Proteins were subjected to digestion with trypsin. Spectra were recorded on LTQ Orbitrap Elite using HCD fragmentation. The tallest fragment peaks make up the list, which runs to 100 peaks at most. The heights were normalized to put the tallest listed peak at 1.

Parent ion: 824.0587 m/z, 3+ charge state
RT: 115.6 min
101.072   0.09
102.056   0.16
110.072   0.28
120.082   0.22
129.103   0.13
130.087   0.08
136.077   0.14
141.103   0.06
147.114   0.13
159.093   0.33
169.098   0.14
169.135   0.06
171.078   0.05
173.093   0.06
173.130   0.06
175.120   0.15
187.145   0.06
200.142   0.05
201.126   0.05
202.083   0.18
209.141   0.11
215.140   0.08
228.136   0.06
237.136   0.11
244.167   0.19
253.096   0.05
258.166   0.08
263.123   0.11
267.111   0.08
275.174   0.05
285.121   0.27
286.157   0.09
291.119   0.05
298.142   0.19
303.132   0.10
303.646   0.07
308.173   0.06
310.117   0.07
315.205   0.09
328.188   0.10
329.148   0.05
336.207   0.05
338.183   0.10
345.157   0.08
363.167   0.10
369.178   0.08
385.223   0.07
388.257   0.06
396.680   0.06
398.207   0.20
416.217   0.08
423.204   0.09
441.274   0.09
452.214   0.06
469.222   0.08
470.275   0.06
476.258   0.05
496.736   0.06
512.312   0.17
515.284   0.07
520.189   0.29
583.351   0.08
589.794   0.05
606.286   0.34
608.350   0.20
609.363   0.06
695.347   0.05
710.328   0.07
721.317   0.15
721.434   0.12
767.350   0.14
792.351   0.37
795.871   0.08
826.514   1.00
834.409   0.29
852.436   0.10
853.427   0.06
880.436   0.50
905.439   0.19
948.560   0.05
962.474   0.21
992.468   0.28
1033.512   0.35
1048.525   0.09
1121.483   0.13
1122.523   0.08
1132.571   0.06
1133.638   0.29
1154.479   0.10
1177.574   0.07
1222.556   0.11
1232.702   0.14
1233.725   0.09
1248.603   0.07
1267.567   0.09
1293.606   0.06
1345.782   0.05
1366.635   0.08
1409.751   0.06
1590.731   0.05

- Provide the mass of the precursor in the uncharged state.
  The calculation (m/z − 1.00728) × 3 returns 2469.154 Da.

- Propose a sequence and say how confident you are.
  TGWLDHGIPAEATESIADHMYR [almost certain, 99%]

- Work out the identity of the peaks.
  102.056 E immonium | 110.072 H immonium | 136.077 Y immonium | 159.093 W immonium | 175.120 y1 | 298.142 internal-PAE | 303.646 y4++ | 308.173 internal-HGI | 310.117 internal-DHG | 338.183 y2 | 345.157 b3 | 369.178 internal-PAEA | 396.680 y6++ | 423.204 internal-LDHG | 469.222 y3 | 496.736 y8++ | 606.286 y4 | 710.328 b6 | 721.317 y5 | 767.350 b7 | 792.351 y6 | 795.871 y14++ | 852.436 a8 | 880.436 b8 | 905.439 y7 | 992.468 y8 | 1048.525 b10 | 1177.574 b11 | 1222.556 y10 | 1248.603 b12 | 1293.606 y11 | 1590.731 y14
Probably co-isolated: NSTLVGQNIIGYLQK, 2+, precursor 824.46. Ions: 147.114 y1 | 202.083 b2 | 275.174 y2 | 303.132 b3 | 388.257 y3 | 416.217 b4 | 515.284 b5 | 948.560 y8 | 1133.638 y10 | 1232.702 y11